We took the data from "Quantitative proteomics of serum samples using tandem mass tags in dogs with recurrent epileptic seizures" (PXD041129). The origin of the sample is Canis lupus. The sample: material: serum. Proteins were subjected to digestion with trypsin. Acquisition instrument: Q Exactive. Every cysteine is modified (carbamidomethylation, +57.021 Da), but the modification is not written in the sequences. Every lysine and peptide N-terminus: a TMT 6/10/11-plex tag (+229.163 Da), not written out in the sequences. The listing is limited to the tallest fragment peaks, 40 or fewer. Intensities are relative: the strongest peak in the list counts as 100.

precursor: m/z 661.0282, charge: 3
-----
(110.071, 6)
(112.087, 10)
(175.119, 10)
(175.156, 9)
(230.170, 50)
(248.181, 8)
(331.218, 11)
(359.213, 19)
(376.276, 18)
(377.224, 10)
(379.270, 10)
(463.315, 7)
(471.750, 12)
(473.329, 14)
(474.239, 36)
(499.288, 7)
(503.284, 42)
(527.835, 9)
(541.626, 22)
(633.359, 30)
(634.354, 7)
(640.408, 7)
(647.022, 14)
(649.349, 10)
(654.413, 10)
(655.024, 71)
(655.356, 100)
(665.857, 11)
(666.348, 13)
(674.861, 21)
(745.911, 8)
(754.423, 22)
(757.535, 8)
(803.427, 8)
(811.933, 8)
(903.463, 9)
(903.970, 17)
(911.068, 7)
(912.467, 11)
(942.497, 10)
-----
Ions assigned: R-NH3 immonium 112.087, cleaved tag 230.170, a(1) 331.218, b(1) 359.213, y(1) 376.276, y(6) 2+ 471.750, y(2) 473.329, b(2) 474.239, y(11) 3+ 503.284, y(12) 3+ 541.626, y(3) 633.359, parent-H2O 3+ 655.024, parent-NH3 3+ 655.356, b(10)-H2O 2+ 665.857, b(10)-NH3 2+ 666.348, b(10) 2+ 674.861, y(11)-NH3 2+ 745.911, y(11) 2+ 754.423, y(12)-NH3 2+ 803.427, y(12) 2+ 811.933, y(6) 942.497
Interpretation: EN(+0.98)GRVPRPPDCPK
Certainty: 99%
Mass error: +0.6 ppm | Explained intensity: 75% | Backbone bonds with an ion: 6 of 12 | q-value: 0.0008 | Order not shown by the fragments: G3-R7, P8-D10